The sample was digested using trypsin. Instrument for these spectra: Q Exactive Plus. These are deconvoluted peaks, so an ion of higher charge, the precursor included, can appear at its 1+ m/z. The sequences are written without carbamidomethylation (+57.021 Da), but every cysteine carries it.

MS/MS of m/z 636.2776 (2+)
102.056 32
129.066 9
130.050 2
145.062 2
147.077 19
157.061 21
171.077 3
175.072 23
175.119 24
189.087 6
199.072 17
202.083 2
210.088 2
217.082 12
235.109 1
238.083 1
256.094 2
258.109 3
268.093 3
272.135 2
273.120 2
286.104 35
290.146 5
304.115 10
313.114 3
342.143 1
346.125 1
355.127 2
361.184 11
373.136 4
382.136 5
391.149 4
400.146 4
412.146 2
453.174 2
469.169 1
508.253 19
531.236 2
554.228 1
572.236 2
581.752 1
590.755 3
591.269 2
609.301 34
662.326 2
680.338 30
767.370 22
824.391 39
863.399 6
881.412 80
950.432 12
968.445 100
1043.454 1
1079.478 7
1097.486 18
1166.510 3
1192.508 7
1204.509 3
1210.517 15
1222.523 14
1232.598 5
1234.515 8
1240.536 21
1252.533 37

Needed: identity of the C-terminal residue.
R (arginine).

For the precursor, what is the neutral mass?
The value is 1270.541 Da, the product of (m/z − 1.00728) and 2.

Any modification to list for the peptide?
Modifications to report: none.

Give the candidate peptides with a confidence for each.
SSESGGSATFADR, high, 99%

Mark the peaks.
| m/z | ion |
|---|---|
| 102.056 | imm. E |
| 145.062 | SG internal |
| 147.077 | a2 |
| 157.061 | b2-H2O |
| 175.072 | b2 |
| 175.119 | y1 |
| 189.087 | SE-CO internal |
| 199.072 | SE-H2O internal |
| 202.083 | SGG internal |
| 217.082 | SE internal |
| 272.135 | y2-H2O |
| 273.120 | y2-NH3 |
| 286.104 | b3-H2O |
| 290.146 | y2 |
| 304.115 | b3 |
| 361.184 | y3 |
| 373.136 | b4-H2O |
| 391.149 | b4 |
| 508.253 | y4 |
| 609.301 | y5 |
| 662.326 | y6-H2O |
| 680.338 | y6 |
| 767.370 | y7 |
| 824.391 | y8 |
| 863.399 | y9-H2O |
| 881.412 | y9 |
| 950.432 | y10-H2O |
| 968.445 | y10 |
| 1079.478 | y11-H2O |
| 1097.486 | y11 |
| 1166.510 | y12-H2O |

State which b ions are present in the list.
b2, b3 and b4.

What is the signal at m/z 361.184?
m/z 361.184 represents y3, namely the last 3 residues (ADR), charge 1+.

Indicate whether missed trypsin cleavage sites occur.
There are none.